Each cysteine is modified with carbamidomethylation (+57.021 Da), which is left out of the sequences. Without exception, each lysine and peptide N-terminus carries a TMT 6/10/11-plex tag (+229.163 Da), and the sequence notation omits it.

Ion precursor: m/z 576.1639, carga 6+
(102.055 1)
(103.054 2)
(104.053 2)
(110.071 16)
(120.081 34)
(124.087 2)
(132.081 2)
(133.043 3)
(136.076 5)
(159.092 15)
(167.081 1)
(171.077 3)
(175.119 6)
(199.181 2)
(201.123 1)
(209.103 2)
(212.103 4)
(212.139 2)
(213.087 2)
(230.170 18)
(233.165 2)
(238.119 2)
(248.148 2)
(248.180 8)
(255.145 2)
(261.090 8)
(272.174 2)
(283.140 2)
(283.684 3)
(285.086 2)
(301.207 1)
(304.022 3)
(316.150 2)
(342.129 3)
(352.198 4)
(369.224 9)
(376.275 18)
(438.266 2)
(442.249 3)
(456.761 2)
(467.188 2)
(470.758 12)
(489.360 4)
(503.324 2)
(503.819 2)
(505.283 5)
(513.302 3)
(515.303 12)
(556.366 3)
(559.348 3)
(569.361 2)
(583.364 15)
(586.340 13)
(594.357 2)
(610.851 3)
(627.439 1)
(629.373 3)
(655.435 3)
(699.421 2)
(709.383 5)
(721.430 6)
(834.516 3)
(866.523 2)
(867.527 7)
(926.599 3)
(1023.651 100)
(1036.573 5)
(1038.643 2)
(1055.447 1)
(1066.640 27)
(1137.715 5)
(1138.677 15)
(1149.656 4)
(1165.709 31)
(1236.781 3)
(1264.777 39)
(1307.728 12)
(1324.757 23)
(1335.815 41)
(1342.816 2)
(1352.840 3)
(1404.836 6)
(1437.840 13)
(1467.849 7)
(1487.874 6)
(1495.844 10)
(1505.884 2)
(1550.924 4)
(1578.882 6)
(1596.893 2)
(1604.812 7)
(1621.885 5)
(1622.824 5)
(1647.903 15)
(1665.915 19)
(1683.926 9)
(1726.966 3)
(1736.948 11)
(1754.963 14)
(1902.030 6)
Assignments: 175.119 y1 +R, 272.174 y2 +P, 369.224 y3 +P, 926.599 y6 +TKV, 1023.651 y7 +P, 1138.677 y8 +D, 1324.757 y9 +W, 1437.840 y10 +L, 1550.924 y11 +L, 301.207 b1 +A, 438.266 b2 +H, 248.148 b3(2+) +G, 594.357 b4 +V, 709.383 b5 +D, 1066.640 b6 +K, 1165.709 b7 +V, 583.364 b7(2+), 1264.777 b8 +V, 1335.815 b9 +A, 1495.844 b10 +C, 1596.893 b11 +T, 1683.926 b12 +S, 1754.963 b13 +A, 1902.030 b14 +F, 255.145 y2-NH3, 352.198 y3-NH3, 503.324 y7-H2O(2+), 503.819 y7-NH3(2+), 1307.728 y9-NH3, 1578.882 b11-H2O, 1665.915 b12-H2O, 1736.948 b13-H2O, 1038.643 a6, 1137.715 a7, 1236.781 a8, 1467.849 a10, 1726.966 a13, 213.087 internal-DP, 556.366 internal-PTK, 627.439 internal-KVVA, 655.435 internal-PTKV, 110.071 imm H, 120.081 imm F, 133.043 imm C(cam), 159.092 imm W, 230.170 cleaved tag
Candidates, best first:
1) AHGVDKVVACTSAFLLWDPTKVPPR (confident, 99%)
Modified residues: only the fixed ones; Chemical formula: C150[13C]12H258N37[15N]3O40S; Error: -0.6 ppm; Matched intensity: 71%; Bonds covered: 22 of 24; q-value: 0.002; Taxon: Homo sapiens; Measured neutral mass: 3450.940 Da; Residues whose order the peaks leave open: T20-V22

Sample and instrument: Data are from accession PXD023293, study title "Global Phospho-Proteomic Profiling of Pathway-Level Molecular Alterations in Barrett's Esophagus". Sample organism: Homo sapiens. Conditions of this sample: material: esophageal biopsy; multiplexed: Barrett's esophagus, paired adjacent normal and non-Barrett's control biopsies. The peptides result from digestion with trypsin. The experiment used Q Exactive HF-X as its mass spectrometer. The software merged each recognised isotope cluster into one peak at charge 1.